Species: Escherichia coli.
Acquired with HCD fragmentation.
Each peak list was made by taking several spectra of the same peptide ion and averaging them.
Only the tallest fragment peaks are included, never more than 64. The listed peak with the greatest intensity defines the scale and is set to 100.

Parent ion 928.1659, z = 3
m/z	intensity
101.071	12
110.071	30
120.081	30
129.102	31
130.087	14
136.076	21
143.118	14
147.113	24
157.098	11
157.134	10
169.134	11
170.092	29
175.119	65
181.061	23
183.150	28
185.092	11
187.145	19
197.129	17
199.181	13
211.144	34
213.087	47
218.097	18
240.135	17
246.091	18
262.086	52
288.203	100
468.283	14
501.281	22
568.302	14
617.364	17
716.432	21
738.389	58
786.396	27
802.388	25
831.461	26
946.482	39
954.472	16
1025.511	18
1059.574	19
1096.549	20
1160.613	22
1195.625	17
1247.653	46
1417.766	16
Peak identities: 175.119: y1 | 288.203: y2 | 617.364: y5 | 716.432: y6 | 831.461: y7 | 946.482: y8 | 1059.574: y9 | 1160.613: y10 | 1247.653: y11 | 1417.766: y13 | 240.135: b3-H2O
ID: LSGGGVAAGSLGLPDLGISTLDDVLTDIR
P(correct): 90%
Other contenders: n/a
Modified residues: none
Formula: C120H204N32O43
Theoretical neutral mass: 2781.4760 Da
Backbone bonds with an ion: 10 of 28
From protein: 2-methylisocitrate lyase (prpB, P77541)
Protein positions: 44-72
Residues the ladder does not order: L1-L16, G17-I18, L25-D27